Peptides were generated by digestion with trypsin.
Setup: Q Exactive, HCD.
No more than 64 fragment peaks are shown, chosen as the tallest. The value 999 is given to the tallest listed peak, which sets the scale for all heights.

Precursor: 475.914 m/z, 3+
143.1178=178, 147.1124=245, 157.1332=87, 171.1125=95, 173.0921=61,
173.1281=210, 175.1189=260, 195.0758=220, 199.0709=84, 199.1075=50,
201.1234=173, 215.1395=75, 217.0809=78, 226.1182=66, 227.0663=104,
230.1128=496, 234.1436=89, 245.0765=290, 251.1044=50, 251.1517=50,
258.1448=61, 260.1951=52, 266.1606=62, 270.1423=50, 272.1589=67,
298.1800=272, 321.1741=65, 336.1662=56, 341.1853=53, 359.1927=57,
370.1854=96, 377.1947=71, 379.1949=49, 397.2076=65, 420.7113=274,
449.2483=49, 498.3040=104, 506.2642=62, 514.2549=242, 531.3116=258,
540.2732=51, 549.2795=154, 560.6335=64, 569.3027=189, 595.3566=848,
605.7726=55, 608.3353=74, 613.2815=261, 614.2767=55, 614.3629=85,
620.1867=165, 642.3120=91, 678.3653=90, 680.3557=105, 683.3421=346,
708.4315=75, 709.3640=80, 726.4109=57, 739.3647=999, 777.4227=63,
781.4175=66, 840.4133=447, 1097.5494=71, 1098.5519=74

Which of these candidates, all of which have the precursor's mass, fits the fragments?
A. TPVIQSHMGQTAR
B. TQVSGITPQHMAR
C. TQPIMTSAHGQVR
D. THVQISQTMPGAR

Choose B, TQVSGITPQHMAR.

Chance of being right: 99%
Peak identities: 175.12 y1, 230.11 b2, 258.14 int(SGI), 272.16 int(GIT), 359.19 int(SGIT), 370.19 y6 2+, 377.19 y3, 420.71 y7 2+, 514.25 y4, 540.27 y10-H2O 2+, 549.28 y10 2+, 642.31 y5, 739.36 y6, 840.41 y7, 1097.55 y10, 1098.55 y10 isotope
Probable second peptide in the scan: SIRPDNMSEYSK, charge 3, m/z 476.23; its peaks: 147.11 y1, 201.12 b2, 234.14 y2, 397.21 y3, 569.30 b5, 613.28 y5, 683.34 b6